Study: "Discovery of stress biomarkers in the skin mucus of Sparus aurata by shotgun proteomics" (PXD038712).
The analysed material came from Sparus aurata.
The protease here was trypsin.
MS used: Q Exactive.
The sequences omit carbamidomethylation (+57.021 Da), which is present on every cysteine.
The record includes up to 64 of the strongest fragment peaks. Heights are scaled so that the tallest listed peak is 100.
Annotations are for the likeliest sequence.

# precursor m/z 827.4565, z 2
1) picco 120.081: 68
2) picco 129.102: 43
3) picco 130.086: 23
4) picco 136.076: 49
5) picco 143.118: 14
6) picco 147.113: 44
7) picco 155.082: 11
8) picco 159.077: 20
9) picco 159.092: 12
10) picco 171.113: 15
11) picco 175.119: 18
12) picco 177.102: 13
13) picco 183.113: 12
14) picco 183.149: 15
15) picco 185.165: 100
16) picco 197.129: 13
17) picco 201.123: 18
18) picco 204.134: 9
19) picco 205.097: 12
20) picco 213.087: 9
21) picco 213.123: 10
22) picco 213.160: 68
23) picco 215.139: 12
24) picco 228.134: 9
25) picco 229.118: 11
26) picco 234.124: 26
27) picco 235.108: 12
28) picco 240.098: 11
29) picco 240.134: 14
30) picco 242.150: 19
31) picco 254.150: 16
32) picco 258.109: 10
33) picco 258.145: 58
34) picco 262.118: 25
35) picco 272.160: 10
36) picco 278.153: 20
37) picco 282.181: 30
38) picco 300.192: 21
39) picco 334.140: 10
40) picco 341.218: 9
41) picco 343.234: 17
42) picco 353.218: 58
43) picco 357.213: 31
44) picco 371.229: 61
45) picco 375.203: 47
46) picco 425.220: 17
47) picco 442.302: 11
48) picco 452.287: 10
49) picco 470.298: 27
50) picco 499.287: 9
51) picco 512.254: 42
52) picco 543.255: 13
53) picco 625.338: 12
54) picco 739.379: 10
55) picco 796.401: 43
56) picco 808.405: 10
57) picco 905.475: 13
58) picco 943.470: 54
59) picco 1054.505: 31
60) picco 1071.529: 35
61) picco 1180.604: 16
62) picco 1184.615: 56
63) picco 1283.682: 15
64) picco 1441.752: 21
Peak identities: 147.113 y(1) +K, 278.153 y(2) +M, 425.220 y(3) +F, 512.254 y(4) +S, 625.338 y(5) +I, 739.379 y(6) +N, 796.401 y(7) +G, 943.470 y(8) +F, 1071.529 y(9) +Q, 1184.615 y(10) +L, 1283.682 y(11) +V, 1441.752 y(13) +SA, 213.160 b(2) +VI, 300.192 b(3) +S, 371.229 b(4) +A, 470.298 b(5) +V, 129.102 y(1)-H2O, 130.086 y(1)-NH3, 1054.505 y(9)-NH3, 282.181 b(3)-H2O, 353.218 b(4)-H2O, 452.287 b(5)-H2O, 185.165 a(2), 343.234 a(4), 442.302 a(5), 143.118 internal-AV-CO, 159.077 internal-SA, 171.113 internal-AV, 177.102 internal-FG-CO, 183.113 internal-IS-H2O, 201.123 internal-IS, 205.097 internal-FG, 228.134 internal-NI, 235.108 internal-SF, 240.134 internal-SAV-H2O, 242.150 internal-LQ, 254.150 internal-ISA-H2O, 258.145 internal-SAV, 272.160 internal-ISA, 341.218 internal-VLQ, 120.081 Imm-F
Sequence: VISAVLQFGNISFMK (0.99)
Modifications: none
Precursor mass error: +1.5 ppm
Matched intensity: 75%
Bonds covered: 13 of 14
Species: Sparus aurata
Order taken from the database: V1-I2